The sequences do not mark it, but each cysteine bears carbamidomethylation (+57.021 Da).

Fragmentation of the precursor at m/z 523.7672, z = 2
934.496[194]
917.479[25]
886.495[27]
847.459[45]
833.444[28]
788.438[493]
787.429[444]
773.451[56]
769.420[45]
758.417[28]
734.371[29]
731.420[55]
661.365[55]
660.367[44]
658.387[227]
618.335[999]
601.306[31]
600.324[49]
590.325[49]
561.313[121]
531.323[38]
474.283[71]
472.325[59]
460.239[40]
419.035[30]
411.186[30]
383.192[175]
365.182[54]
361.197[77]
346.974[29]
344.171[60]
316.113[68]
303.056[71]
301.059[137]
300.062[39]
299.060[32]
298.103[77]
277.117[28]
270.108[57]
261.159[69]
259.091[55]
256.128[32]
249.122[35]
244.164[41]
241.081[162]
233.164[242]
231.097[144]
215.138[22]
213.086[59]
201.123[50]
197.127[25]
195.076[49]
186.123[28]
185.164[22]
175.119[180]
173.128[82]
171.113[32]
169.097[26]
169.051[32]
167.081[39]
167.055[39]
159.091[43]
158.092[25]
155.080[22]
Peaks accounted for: 175.119 y1 +R, 361.197 y2 +W, 474.283 y3 +L, 561.313 y4 +S, 618.335 y5 +G, 731.420 y6 +I, 788.438 y7 +G, 917.479 y8 +E, 259.091 b2 +EE, 316.113 b3 +G, 158.092 y1-17, 344.171 y2-17, 600.324 y5-18, 601.306 y5-17, 241.081 b2-18, 298.103 b3-18, 411.186 b4-18, 231.097 a2, 171.113 GI internal, 173.128 SL-28 internal, 201.123 SL internal, 159.091 imm(W)
Suggested sequence: EEGIGSLWR 0.99
Modifications: none | Calculated mass: 1045.5193 Da | Precursor neutral mass: 1045.520 Da
Another precursor seems to contribute: IFEGEALLR (2+), giving 261.159 b2, 472.325 y4, 658.387 y6, 787.429 y7, 934.496 y8

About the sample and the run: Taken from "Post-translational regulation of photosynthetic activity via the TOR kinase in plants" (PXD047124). The biological source of the sample is Nicotiana benthamiana. The sample: material: leaf; treatment: biotin labelling; time: 30 min; extract: streptavidin enrichment of biotinylated proteins. The protease used was trypsin. Peptides were fragmented with HCD and the spectra were recorded on Q Exactive.